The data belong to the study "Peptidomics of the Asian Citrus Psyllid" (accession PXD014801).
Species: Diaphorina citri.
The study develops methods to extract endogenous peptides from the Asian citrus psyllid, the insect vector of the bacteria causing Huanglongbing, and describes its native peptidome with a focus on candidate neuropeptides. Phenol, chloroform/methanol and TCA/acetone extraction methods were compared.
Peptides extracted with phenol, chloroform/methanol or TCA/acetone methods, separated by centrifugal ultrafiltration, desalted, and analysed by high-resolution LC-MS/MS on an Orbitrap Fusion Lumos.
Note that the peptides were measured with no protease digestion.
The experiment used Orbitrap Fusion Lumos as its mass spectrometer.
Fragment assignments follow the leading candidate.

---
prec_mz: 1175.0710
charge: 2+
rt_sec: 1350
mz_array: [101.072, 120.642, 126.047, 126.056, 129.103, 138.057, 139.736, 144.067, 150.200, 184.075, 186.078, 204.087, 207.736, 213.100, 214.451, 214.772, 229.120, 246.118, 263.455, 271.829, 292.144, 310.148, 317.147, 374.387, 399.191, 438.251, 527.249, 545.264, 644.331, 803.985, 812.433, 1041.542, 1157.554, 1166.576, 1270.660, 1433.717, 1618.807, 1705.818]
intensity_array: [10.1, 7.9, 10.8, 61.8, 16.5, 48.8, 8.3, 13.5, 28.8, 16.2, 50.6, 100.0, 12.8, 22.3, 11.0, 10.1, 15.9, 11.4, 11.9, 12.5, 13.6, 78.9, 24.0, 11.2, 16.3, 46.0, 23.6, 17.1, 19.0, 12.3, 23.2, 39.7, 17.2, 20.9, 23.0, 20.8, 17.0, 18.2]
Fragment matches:
mz,ion
213.100,y2 +HG
438.251,y4 +KP
812.433,y8
1041.542,y10 +TQ
1270.660,y12 +TQ
1433.717,y13 +Y
1618.807,y15 +GQ
1705.818,y16 +S
229.120,b2 +VE
545.264,b5 +TSQ
644.331,b6 +V
292.144,y3-H2O
399.191,b4-H2O
527.249,b5-H2O
1166.576,precursor-NH3++
317.147,internal-TSQ
101.072,immonium Q
Call: VETSQVSGQYTQTQTSSVKPHG
How sure: secure
Competing matches: none found
PTMs: none | Elemental formula: C98H157N29O38 | Precursor error: +1.3 ppm | Bonds covered: 10 of 21 | Source protein: Protein lingerer-like (LOC103519259, A0A1S3DJZ2) | Protein positions: 257-278 | Neutral mass: 2348.127 Da | Residues the ladder does not order: V1-E2, T3-Q5, G8-Q9, T11-Q12, T13-Q14, T15-V18, K19-P20, H21-G22